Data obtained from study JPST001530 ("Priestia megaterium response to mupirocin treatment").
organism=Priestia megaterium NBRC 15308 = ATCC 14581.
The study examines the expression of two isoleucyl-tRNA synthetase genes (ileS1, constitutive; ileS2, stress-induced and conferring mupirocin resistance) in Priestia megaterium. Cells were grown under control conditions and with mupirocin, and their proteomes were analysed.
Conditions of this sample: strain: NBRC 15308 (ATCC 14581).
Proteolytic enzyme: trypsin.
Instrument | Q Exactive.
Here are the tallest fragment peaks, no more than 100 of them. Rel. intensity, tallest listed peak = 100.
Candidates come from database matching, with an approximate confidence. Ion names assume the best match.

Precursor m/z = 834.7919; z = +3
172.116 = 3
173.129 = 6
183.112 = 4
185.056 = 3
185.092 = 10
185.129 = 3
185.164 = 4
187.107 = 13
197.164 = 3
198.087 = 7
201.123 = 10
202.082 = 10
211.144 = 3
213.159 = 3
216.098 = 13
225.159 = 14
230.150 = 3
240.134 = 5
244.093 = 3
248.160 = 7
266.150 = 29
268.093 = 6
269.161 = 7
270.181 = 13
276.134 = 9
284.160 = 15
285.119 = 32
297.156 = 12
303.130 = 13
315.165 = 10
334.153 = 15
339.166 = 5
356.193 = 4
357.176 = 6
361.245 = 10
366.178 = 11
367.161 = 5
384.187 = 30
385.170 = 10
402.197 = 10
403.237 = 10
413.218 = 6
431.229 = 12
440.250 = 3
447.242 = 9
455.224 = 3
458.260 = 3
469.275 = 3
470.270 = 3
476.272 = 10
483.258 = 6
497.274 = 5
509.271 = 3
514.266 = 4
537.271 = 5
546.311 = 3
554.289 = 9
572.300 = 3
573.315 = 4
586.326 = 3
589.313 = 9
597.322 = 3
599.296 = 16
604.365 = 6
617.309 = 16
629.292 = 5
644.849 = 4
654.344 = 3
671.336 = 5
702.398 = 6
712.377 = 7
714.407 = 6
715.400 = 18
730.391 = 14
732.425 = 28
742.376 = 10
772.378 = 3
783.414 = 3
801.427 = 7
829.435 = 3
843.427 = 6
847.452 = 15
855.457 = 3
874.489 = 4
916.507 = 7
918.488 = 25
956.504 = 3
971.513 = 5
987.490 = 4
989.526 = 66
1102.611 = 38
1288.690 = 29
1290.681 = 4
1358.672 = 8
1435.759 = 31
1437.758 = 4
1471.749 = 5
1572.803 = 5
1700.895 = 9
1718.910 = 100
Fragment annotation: 248.160 [y_2 +TK], 361.245 [y_3 +L], 476.272 [y_4 +D], 604.365 [y_5 +K], 732.425 [y_6 +Q], 847.452 [y_7 +D], 918.488 [y_8 +A], 989.526 [y_9 +A], 1102.611 [y_10 +I], 1288.690 [y_11 +W], 644.849 [y_11(2+)], 1435.759 [y_12 +F], 1718.910 [y_15 +PSV], 916.507 [y_16(2+) +I], 270.181 [b_3 +AVV], 572.300 [b_6 +SNT], 230.150 [y_2-18], 458.260 [y_4-18], 715.400 [y_6-17], 829.435 [y_7-18], 971.513 [y_9-18], 1700.895 [y_15-18], 554.289 [b_6-18], 654.344 [b_7-17], 173.129 [int. TV-28], 183.112 [int. TV-18], 185.092 [int. PS], 185.129 [int. IA], 185.164 [int. VI-28], 187.107 [int. VS], 198.087 [int. NT-18], 201.123 [int. TV], 202.082 [int. SN], 211.144 [int. IP], 213.159 [int. VI], 216.098 [int. NT], 244.093 [int. DQ], 266.150 [int. PSV-18], 284.160 [int. PSV], 285.119 [int. SNT-18], 297.156 [int. NTV-18], 303.130 [int. SNT], 315.165 [int. NTV], 334.153 [int. FW], 402.197 [int. VSNT], 431.229 [int. PSVF], 447.242 [int. FWI], 546.311 [int. VFWI], 617.309 [int. PSVFW], 730.391 [int. PSVFWI]
Likeliest peptide: AVVSNTVIPSVFWIAADQKDLTK
Reliability: confident, 98%
Elemental formula: C115H184N28O34
Intensity explained: 70%
Protein: Bacterial extracellular solute-binding s, 5 Middle family protein (BG04_2991, A0A0B6AR95)
Observed mass: 2501.354 Da